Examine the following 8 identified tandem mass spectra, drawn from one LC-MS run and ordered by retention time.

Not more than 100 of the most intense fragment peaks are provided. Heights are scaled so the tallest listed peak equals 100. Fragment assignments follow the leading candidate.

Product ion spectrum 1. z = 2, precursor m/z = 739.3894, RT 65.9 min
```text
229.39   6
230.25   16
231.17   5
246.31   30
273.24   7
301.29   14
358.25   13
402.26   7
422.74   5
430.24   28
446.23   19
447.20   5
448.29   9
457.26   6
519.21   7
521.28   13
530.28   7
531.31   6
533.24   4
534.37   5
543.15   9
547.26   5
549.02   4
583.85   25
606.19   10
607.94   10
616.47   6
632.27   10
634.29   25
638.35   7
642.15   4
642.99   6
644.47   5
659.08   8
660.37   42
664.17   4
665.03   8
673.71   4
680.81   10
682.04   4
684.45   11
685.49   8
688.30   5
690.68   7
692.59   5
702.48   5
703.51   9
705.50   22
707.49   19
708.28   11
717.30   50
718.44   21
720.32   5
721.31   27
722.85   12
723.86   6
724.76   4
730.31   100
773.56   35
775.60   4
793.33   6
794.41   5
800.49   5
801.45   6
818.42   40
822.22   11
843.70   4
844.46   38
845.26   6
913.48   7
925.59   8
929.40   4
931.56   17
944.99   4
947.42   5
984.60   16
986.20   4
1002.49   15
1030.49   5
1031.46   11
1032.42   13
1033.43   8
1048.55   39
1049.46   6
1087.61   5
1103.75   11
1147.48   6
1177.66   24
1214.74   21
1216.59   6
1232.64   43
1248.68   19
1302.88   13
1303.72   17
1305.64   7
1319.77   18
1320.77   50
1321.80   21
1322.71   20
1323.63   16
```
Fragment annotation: 246.31 y2, 547.26 y5, 634.29 y6, 705.50 y7, 818.42 y8, 947.42 y9, 1048.55 y10, 1177.66 y11, 301.29 b1, 430.24 b2, 531.31 b3, 660.37 b4, 773.56 b5, 844.46 b6, 931.56 b7, 1002.49 b8, 1103.75 b9, 1232.64 b10, 1303.72 b11, 358.25 y3-NH3, 530.28 y5-NH3, 688.30 y7-NH3, 800.49 y8-H2O, 801.45 y8-NH3, 929.40 y9-H2O, 1030.49 y10-H2O, 913.48 b7-H2O, 984.60 b8-H2O, 273.24 a1, 402.26 a2, 730.31 precursor-H2O²⁺, 1049.46 y10 13C
Ranking:
#1 [+229.1629]-AETELASATEAR	99%

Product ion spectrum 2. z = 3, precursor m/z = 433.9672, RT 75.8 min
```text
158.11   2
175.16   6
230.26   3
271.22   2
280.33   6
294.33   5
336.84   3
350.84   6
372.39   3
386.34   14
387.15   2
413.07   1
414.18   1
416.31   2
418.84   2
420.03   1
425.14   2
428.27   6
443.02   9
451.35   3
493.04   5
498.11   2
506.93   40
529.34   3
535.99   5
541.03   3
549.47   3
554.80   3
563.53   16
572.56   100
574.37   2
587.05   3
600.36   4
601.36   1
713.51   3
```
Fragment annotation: 175.16 y1, 529.34 y4, 600.36 y5, 713.51 y6, 294.33 b1²⁺, 350.84 b2²⁺, 386.34 b3²⁺, 443.02 b4²⁺, 506.93 b5²⁺, 563.53 b6²⁺, 601.36 y5 13C
Ranking:
#1 [+229.1629]-K[+229.1629]LAIQLR	99%

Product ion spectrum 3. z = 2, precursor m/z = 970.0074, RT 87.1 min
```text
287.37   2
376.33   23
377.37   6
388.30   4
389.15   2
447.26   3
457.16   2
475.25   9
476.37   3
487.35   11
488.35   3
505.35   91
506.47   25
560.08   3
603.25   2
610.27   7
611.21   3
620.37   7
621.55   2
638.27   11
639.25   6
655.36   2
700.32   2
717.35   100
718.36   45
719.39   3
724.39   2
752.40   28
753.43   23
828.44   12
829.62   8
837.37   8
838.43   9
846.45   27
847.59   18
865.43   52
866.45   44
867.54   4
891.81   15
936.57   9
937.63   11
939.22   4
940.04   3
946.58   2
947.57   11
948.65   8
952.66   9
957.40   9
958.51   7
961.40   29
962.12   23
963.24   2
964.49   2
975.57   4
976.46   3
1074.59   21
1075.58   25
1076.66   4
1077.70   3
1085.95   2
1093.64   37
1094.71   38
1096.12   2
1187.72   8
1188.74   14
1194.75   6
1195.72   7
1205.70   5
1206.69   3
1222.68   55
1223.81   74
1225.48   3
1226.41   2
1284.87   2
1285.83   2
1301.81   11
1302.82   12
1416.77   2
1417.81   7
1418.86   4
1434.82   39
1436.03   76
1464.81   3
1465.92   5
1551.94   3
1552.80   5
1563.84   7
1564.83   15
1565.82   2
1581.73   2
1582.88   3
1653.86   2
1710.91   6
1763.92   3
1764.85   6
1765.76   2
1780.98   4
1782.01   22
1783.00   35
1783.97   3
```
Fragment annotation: 376.33 y1, 505.35 y2, 717.35 y4, 846.45 y5, 975.57 y6, 1074.59 y7, 1187.72 y8, 1464.81 y10, 1551.94 y11, 388.30 b2, 475.25 b3, 638.27 b4, 752.40 b5, 865.43 b6, 1093.64 b8, 1222.68 b9, 1434.82 b11, 1563.84 b12, 487.35 y2-H2O, 828.44 y5-H2O, 457.16 b3-H2O, 946.58 b7-H2O, 947.57 b7-NH3, 1075.58 b8-H2O, 1205.70 b9-NH3, 1416.77 b11-H2O, 1417.81 b11-NH3, 447.26 a3, 610.27 a4, 724.39 a5, 936.57 a7, 1194.75 a9, 1301.81 y9 or b10-H2O, 377.37 y1 13C, 476.37 b3 13C, 506.47 y2 13C, 639.25 b4 13C, 718.36 y4 13C, 829.62 y5-H2O 13C, 847.59 y5 13C, 948.65 b7-NH3 13C, 976.46 y6 13C, 1206.69 b9-NH3 13C, 1418.86 b11-NH3 13C
Ranking:
#1 [+229.1629]-GTSYNLVEEPDEK[+229.1629]	99%

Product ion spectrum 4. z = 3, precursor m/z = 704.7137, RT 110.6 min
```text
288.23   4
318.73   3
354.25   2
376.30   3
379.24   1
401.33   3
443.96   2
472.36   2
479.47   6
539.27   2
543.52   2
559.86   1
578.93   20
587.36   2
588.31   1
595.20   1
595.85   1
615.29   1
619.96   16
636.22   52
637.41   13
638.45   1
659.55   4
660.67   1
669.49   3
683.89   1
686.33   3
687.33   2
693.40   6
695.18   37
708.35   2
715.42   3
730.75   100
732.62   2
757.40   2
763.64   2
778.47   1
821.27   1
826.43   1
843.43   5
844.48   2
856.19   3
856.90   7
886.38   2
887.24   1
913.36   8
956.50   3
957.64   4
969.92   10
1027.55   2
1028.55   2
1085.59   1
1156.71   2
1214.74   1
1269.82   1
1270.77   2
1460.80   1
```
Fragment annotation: 288.23 y2, 401.33 y3, 587.36 y5, 715.42 y6, 843.43 y7, 956.50 y8, 1027.55 y9, 686.33 b5, 957.64 b8, 1085.59 b9, 856.90 b15²⁺, 913.36 b16²⁺, 969.92 b17²⁺, 687.33 b5 13C, 844.48 y7 13C
Ranking:
#1 [+229.1629]-ANEAAAEAQAIQQDALLR	90%

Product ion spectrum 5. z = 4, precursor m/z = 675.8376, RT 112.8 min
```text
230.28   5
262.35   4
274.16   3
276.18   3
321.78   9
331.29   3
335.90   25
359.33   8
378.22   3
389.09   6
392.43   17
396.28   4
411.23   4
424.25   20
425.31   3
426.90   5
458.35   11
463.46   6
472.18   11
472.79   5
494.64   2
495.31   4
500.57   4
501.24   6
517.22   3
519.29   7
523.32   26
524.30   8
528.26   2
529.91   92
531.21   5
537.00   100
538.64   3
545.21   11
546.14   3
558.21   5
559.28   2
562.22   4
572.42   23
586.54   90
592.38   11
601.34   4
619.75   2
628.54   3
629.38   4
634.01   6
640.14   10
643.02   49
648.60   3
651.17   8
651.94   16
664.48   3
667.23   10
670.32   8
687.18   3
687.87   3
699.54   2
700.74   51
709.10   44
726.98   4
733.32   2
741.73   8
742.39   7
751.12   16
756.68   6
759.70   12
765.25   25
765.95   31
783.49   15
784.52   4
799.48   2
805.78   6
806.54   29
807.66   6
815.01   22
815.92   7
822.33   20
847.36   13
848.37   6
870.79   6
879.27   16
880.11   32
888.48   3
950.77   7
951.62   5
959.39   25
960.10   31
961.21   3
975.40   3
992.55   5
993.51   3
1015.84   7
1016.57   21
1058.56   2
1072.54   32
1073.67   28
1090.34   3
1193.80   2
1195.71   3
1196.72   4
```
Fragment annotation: 274.16 y2, 411.23 y3, 558.21 y4, 847.36 y6, 975.40 y7, 1072.54 y8, 537.00 y8²⁺, 651.17 y10²⁺, 709.10 y11²⁺, 765.25 y12²⁺, 822.33 y13²⁺, 879.27 y14²⁺, 959.39 y15²⁺, 640.14 y15³⁺, 759.70 y18³⁺, 424.25 b2, 523.32 b3, 335.90 b4²⁺, 783.49 b5, 392.43 b5²⁺, 472.18 b6²⁺, 1058.56 b7, 529.91 b7²⁺, 586.54 b8²⁺, 643.02 b9²⁺, 700.74 b10²⁺, 751.12 b11²⁺, 815.01 b12²⁺, 396.28 a2, 495.31 a3, 425.31 b2 13C, 524.30 b3 13C, 559.28 y4 13C, 784.52 b5 13C, 848.37 y6 13C
Ranking:
#1 [+229.1629]-GHVFLC[+57.0215]DLIDTQPQC[+57.0215]EFHVR	99%

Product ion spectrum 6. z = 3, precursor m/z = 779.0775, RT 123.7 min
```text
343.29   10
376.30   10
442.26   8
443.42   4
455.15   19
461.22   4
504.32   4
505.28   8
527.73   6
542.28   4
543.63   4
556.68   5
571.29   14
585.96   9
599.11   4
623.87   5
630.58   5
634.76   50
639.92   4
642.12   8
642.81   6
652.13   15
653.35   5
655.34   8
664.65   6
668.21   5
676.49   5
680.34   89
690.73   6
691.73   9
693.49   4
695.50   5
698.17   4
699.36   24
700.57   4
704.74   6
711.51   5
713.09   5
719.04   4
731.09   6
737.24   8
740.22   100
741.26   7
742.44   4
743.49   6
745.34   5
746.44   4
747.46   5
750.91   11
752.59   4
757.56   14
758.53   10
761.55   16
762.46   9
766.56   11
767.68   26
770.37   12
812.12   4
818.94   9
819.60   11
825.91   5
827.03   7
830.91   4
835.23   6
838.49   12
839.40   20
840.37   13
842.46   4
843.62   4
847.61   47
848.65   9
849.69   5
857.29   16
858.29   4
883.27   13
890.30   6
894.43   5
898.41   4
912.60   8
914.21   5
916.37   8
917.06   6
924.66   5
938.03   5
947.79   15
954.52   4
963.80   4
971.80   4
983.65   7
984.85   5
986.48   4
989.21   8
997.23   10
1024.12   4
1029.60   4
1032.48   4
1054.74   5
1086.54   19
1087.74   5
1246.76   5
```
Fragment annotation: 376.30 y1, 505.28 y2, 767.68 y4, 634.76 y8²⁺, 691.73 y9²⁺, 740.22 y10²⁺, 818.94 y12²⁺, 847.61 y13²⁺, 883.27 y14²⁺, 947.79 y15²⁺, 997.23 y16²⁺, 343.29 b4, 442.26 b5, 571.29 b6, 699.36 b8, 857.29 b10, 954.52 b11, 916.37 b18²⁺, 766.56 y11-H2O²⁺, 838.49 y13-H2O²⁺, 652.13 b14-H2O²⁺ or y3, 858.29 b10 13C
Ranking:
#1 [+42.0106]-ASAAVEAGSAPIRPTFDFEK[+229.1629]	99%

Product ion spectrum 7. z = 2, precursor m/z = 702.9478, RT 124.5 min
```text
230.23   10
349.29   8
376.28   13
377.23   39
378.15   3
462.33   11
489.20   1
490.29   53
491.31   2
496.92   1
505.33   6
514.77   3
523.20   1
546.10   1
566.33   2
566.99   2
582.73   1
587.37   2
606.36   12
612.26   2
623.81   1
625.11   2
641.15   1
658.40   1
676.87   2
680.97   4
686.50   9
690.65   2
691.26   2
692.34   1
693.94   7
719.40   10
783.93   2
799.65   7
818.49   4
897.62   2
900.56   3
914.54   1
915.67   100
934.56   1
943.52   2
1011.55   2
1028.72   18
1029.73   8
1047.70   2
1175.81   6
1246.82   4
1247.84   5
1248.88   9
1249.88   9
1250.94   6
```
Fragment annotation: 376.28 y1, 505.33 y2, 606.36 y3, 719.40 y4, 818.49 y5, 915.67 y6, 1028.72 y7, 514.77 y7²⁺, 377.23 b1, 490.29 b2, 587.37 b3, 686.50 b4, 799.65 b5, 900.56 b6, 897.62 y6-H2O, 349.29 a1, 462.33 a2, 693.94 precursor-H2O²⁺, 378.15 b1 13C, 491.31 b2 13C
Ranking:
#1 [+229.1629]-FLPVLTEK[+229.1629]	99%

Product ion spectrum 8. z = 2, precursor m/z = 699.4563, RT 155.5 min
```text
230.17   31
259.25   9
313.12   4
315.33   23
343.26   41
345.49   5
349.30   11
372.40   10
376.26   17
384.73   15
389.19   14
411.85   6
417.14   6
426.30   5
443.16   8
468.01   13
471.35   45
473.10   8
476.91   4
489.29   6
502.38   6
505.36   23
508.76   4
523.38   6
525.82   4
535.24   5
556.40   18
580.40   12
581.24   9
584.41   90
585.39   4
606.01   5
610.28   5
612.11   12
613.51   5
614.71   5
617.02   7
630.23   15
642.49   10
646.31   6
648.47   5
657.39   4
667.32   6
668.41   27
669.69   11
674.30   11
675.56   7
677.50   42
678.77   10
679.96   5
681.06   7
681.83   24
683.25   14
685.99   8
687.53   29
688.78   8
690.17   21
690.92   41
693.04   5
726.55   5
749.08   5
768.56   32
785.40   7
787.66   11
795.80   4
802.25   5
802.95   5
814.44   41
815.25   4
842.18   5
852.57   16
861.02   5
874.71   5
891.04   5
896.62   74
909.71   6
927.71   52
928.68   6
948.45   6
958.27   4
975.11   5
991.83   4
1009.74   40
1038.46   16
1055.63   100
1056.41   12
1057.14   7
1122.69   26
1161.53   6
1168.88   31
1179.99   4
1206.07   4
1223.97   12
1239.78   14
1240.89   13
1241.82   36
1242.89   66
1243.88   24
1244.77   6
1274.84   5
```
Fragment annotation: 389.19 y3, 502.38 y4, 814.44 y7, 927.71 y8, 1055.63 y9, 343.26 b1, 471.35 b2, 584.41 b3, 768.56 b5, 896.62 b6, 1009.74 b7, 1122.69 b8, 259.25 y2-NH3, 315.33 a1, 556.40 a3, 585.39 b3 13C, 815.25 y7 13C, 928.68 y8 13C
Ranking:
#1 [+229.1629]-LQLLAQILTR	99%

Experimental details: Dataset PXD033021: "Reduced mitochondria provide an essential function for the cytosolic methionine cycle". The biological material was derived from Paratrimastix pyriformis. Conditions of this sample: material: cells; tmt channels: differential centrifugation subcellular fractions (LOPIT). Peptides were generated by digestion with trypsin. The instrument in this experiment was Orbitrap Fusion; ions were fragmented by CID. Expect fragment mass errors of up to 0.5 m/z.